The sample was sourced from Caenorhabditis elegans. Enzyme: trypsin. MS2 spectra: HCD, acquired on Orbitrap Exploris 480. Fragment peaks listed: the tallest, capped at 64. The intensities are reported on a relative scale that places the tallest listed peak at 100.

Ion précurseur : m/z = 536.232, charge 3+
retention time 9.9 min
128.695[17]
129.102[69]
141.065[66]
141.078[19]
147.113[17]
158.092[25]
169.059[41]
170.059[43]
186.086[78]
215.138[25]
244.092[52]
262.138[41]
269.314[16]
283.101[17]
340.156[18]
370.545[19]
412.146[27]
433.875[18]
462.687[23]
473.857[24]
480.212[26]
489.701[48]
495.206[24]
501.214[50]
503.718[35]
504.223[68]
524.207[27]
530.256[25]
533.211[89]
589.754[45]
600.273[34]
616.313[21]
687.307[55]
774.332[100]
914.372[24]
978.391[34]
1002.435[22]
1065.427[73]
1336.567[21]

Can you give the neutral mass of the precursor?
That works out to 1605.674 Da: (m/z − 1.00728) × 3.

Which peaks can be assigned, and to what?
147.113: y1; 262.138: y2; 600.273: y5; 687.307: y6; 774.332: y7; 978.391: y9; 489.701: y9++; 1065.427: y10; 533.211: y10++; 589.754: y11++; 186.086: b2; 129.102: y1-H2O; 501.214: y10-CH4SO++; 524.207: y10-H2O++; 169.059: b2-NH3; 283.101: b3-NH3; 412.146: b4-NH3; 158.092: a2; 244.092: internal-NE

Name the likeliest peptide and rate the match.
{"ANNELSGM(ox)SSNSHDK": "99%"}

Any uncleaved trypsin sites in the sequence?
Zero.

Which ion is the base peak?
The ion at m/z 774.332 is y7, corresponding to the last 7 residues (SSNSHDK), charge 1+.

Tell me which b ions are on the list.
b2.

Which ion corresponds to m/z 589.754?
Ion: y11++. m/z: 589.754. Corresponds to the last 11 residues (LSGMSSNSHDK), charge 2+.